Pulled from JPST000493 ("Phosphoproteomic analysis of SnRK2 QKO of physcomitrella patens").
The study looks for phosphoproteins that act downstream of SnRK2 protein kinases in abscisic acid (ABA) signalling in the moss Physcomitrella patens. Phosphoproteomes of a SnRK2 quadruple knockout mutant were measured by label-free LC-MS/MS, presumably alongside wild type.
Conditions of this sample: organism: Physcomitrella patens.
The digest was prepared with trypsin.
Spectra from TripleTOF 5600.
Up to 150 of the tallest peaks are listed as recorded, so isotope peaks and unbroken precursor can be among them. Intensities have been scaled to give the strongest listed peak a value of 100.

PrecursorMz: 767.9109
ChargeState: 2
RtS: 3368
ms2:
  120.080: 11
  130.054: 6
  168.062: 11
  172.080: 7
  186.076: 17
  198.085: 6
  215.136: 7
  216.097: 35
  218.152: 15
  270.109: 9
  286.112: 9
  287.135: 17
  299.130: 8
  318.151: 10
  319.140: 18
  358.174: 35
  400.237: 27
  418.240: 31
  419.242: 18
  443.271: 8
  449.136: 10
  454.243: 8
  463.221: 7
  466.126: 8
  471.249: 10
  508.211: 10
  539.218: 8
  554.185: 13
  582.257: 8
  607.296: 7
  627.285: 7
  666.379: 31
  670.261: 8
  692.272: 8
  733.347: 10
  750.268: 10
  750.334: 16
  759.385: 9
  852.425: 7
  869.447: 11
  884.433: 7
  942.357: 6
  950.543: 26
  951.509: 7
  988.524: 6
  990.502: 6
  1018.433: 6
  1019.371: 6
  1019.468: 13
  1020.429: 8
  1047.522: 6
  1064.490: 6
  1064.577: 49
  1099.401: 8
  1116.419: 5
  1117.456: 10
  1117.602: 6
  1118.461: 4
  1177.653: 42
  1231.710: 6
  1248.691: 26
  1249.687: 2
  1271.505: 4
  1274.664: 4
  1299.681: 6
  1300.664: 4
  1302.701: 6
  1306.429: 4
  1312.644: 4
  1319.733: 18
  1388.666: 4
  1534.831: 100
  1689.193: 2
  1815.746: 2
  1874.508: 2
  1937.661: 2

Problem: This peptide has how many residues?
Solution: Its length is 15 residues.

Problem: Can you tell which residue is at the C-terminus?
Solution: K (lysine).

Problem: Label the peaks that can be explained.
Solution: y2 +AK at 218.152, y6 at 666.379, y9 +GNI at 950.543, y10 +N at 1064.577, y11 +L at 1177.653, y12 +A at 1248.691, y13 +A at 1319.733, b2 +NT at 216.097, b3 +A at 287.135, b4 +A at 358.174, b5 +L at 471.249, b9 at 869.447, y13-NH3 at 1302.701, b2-H2O at 198.085, b3-NH3 at 270.109, b9-NH3 at 852.425, b13-H2O at 1299.681, b13-NH3 at 1300.664, precursor at 1534.831, internal-NGN at 286.112, immonium F at 120.080, y12 isotope at 1249.687

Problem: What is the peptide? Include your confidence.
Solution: NTAALNGNITFSIAK (90%)